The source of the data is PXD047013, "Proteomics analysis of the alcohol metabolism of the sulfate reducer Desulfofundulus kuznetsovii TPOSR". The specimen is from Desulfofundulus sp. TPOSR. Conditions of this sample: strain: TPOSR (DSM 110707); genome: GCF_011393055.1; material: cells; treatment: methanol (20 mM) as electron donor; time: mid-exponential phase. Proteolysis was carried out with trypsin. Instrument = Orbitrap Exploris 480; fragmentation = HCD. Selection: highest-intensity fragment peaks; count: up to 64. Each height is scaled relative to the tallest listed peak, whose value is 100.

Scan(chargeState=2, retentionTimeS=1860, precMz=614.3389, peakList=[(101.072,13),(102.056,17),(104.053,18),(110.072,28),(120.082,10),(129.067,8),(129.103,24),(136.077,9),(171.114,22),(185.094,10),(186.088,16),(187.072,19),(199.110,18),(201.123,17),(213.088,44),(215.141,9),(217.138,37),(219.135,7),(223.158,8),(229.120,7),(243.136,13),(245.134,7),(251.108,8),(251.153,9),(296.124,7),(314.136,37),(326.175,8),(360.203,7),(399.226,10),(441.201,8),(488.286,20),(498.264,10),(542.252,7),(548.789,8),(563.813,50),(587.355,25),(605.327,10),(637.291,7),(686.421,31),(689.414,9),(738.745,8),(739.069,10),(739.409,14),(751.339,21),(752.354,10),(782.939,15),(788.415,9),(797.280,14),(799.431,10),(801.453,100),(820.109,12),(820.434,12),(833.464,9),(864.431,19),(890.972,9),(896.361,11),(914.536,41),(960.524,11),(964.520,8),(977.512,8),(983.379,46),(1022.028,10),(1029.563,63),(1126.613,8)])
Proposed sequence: TPDIDVVRAEL (confidence 0.99)
PTMs: none
Molecular formula: C53H90N14O19
Calculated mass: 1226.6507 Da
Precursor mass error: +10.2 ppm
Matched intensity: 51%
Backbone bonds with an ion: 8 of 10
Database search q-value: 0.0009
Protein match: ATP synthase epsilon chain (atpC, A0A1M6HP96)
Termini: one end was not made by the enzyme
Labelled peaks: immonium E (102.056), a2 (171.114), internal PD-CO (185.094), b2 (199.110), internal DI-CO (201.123), internal PD (213.088), internal DI (229.120), y2-H2O (243.136), b3-H2O (296.124), b3 (314.136), internal PDI (326.175), internal PDID (441.201), y4 (488.286), b5 (542.252), b10^2+ (548.789), y10^2+ (563.813), y5 (587.355), p-H2O^2+ (605.327), y6 (686.421), y7 (801.453), y8 (914.536), y9 (1029.563), y10 (1126.613)